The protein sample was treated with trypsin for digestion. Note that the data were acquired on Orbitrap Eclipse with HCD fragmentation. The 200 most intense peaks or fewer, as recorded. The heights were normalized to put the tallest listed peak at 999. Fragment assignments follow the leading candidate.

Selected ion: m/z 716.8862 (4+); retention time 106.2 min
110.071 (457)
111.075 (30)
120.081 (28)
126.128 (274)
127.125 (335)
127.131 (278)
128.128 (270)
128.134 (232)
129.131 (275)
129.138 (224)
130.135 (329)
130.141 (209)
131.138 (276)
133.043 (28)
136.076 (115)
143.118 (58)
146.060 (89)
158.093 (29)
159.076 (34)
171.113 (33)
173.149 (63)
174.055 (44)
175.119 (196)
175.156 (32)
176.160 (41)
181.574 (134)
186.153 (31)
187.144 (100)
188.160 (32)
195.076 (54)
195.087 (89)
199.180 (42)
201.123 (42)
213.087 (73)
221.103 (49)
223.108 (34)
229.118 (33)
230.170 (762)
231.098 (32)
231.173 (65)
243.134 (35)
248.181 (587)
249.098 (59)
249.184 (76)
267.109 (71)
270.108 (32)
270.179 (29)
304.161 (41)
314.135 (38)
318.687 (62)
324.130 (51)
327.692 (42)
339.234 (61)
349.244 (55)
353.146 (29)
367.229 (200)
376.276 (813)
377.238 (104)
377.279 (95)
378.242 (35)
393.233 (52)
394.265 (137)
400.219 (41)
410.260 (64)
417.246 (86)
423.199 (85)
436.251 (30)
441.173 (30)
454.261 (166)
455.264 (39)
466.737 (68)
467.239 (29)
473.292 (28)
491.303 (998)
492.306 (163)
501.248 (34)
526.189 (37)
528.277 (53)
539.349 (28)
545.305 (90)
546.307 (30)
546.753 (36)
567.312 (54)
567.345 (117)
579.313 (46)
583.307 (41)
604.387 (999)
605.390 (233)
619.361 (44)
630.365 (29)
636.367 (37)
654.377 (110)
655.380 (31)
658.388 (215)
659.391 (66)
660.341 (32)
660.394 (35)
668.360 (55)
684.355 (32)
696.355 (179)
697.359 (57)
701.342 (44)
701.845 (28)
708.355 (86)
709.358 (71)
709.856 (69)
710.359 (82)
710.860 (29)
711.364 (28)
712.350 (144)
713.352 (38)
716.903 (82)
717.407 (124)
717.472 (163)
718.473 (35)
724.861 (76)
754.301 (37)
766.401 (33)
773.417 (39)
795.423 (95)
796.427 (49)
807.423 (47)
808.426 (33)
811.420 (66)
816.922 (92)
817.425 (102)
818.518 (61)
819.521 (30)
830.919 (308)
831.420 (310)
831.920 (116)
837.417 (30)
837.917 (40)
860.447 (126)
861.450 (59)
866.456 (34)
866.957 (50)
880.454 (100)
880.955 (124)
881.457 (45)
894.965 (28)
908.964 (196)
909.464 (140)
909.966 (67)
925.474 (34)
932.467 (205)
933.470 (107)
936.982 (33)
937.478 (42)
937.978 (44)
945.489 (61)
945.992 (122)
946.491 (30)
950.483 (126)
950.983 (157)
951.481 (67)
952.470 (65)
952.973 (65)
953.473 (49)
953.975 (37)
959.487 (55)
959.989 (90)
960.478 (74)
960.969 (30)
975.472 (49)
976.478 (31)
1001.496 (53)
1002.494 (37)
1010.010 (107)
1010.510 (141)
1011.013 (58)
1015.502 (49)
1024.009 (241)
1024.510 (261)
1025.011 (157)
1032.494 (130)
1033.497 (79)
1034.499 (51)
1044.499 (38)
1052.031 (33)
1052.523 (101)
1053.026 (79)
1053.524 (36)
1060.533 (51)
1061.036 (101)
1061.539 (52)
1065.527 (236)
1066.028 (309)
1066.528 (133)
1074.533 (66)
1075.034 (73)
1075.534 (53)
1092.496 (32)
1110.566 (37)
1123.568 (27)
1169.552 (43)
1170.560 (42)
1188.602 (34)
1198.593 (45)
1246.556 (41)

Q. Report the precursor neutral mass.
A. 2863.516 Da, from (m/z − 1.00728) × 4.

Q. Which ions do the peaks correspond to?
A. 110.07 (H immonium); 111.08 (H immonium M+1); 126.13 (tag reporter); 127.13 (tag reporter); 127.13 (tag reporter); 128.13 (tag reporter); 128.13 (tag reporter); 129.13 (tag reporter); 129.14 (tag reporter); 130.14 (tag reporter); 130.14 (tag reporter); 131.14 (tag reporter); 133.04 (C(cam) immonium); 136.08 (Y immonium); 143.12 (internal IG-CO); 159.08 (internal GT); 171.11 (internal IG); 201.12 (internal SL); 213.09 (internal TE-H2O); 229.12 (internal EV); 230.17 (whole tag); 231.10 (internal TE); 231.17 (whole tag M+1); 243.13 (internal LE); 318.69 (b4-H2O++); 327.69 (b4++); 339.23 (a1+); 367.23 (b1+); 376.28 (y1+); 377.28 (y1+ M+1); 400.22 (b5-H2O++); 436.25 (b2-H2O+); 454.26 (b2+); 455.26 (b2+ M+1); 466.74 (b6++); 467.24 (b6++ M+1); 473.29 (y2-H2O+); 491.30 (y2+); 492.31 (y2+ M+1); 539.35 (a3+); 546.75 (b7++); 567.35 (b3+); 604.39 (y3+); 605.39 (y3+ M+1); 636.37 (b4-H2O+); 654.38 (b4+); 655.38 (b4+ M+1); 701.34 (b10-NH3++); 701.85 (b10-NH3++ M+1); 766.40 (b11++); 818.52 (y5+); 819.52 (y5+ M+1); 830.92 (b12++); 831.42 (b12++ M+1); 831.92 (b12++ M+2); 880.45 (b13++); 880.96 (b13++ M+1); 881.46 (b13++ M+2); 908.96 (b14++); 909.46 (b14++ M+1); 909.97 (b14++ M+2); 932.47 (b6+); 933.47 (b6+ M+1); 950.48 (b15-H2O++); 950.98 (b15-H2O++ M+1); 951.48 (b15-H2O++ M+2); 959.49 (b15++); 959.99 (b15++ M+1); 1015.50 (b16-NH3++); 1024.01 (b16++); 1024.51 (b16++ M+1); 1025.01 (b16++ M+2); 1065.53 (b17-H2O++); 1066.03 (b17-H2O++ M+1); 1066.53 (b17-H2O++ M+2); 1074.53 (b17++); 1075.03 (b17++ M+1); 1075.53 (b17++ M+2); 1092.50 (b7+)

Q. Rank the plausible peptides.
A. [TMT6plex]-HSLSYDC[Carbamidomethyl]IGRLEVGTETIIDK[TMT6plex] 99%

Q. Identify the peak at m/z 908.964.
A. The peak at m/z 908.964 comes from b14++, that is, the first 14 residues (HSLSYDCIGRLEVG), charge 2+.

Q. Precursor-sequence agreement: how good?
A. The calculated m/z equals 716.8862; accordingly, the error equals +0.1 ppm.

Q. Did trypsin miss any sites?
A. It contains 1, located after R10.